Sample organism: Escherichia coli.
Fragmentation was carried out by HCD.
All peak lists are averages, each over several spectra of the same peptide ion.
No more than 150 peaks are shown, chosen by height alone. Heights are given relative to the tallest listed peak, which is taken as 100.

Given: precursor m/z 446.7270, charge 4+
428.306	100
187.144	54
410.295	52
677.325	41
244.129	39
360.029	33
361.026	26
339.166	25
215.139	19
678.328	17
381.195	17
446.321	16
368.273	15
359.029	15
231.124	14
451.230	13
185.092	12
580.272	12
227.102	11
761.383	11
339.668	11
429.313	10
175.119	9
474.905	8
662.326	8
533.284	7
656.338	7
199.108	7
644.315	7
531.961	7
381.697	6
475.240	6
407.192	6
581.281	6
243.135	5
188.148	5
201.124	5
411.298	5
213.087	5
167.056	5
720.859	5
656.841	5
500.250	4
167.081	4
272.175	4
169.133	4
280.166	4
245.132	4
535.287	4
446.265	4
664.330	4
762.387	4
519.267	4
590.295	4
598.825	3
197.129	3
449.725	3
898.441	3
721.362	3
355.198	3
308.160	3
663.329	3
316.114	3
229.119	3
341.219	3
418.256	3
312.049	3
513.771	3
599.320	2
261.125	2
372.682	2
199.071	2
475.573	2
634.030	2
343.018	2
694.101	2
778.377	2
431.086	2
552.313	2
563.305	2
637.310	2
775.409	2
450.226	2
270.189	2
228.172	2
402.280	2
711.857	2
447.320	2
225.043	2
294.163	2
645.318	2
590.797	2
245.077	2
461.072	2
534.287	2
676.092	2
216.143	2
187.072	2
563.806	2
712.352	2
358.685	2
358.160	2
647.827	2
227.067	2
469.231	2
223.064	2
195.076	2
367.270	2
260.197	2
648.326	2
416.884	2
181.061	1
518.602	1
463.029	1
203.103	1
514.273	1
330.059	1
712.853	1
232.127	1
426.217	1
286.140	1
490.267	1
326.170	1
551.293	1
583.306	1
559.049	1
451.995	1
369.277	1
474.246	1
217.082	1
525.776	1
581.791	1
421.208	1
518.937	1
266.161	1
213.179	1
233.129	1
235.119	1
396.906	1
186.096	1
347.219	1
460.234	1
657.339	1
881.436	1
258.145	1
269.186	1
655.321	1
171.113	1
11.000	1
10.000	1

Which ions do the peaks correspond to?
- 244.129: y(2)
- 407.192: y(3)
- 535.287: y(4)
- 664.330: y(5)
- 761.383: y(6)
- 381.195: y(6)^2+
- 898.441: y(7)
- 449.725: y(7)^2+
- 513.771: y(8)^2+
- 563.305: y(9)^2+
- 598.825: y(10)^2+
- 656.338: y(11)^2+
- 720.859: y(12)^2+
- 518.602: y(13)^3+
- 227.102: y(2)-17
- 372.682: y(6)-17^2+
- 647.827: y(11)-17^2+
- 711.857: y(12)-18^2+
- 213.087: b(2)-18
- 326.170: b(3)-18
- 203.103: a(2)
- 245.132: y(2) M+1
- 381.697: y(6)^2+ M+1
- 450.226: y(7)^2+ M+1
- 514.273: y(8)^2+ M+1
- 518.937: y(13)^3+ M+1
- 563.806: y(9)^2+ M+1
- 599.320: y(10)^2+ M+1
- 648.326: y(11)-17^2+ M+1
- 656.841: y(11)^2+ M+1
- 657.339: y(11)^2+ M+2
- 712.352: y(12)-18^2+ M+1
- 712.853: y(12)-18^2+ M+2
- 721.362: y(12)^2+ M+1
- 762.387: y(6) M+1

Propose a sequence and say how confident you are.
ETLEDAVKHPEKYPQ
How sure: secure, 99%
Other contenders: nothing close

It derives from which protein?
Autonomous glycyl radical cofactor (grcA, P68066), residues 81 to 95.

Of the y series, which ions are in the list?
y2, y3, y4, y5, y6, y7, y8, y9, y10, y11, y12 and y13.

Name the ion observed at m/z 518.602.
m/z 518.602 represents y(13)^3+, namely the last 13 residues (LEDAVKHPEKYPQ), charge 3+.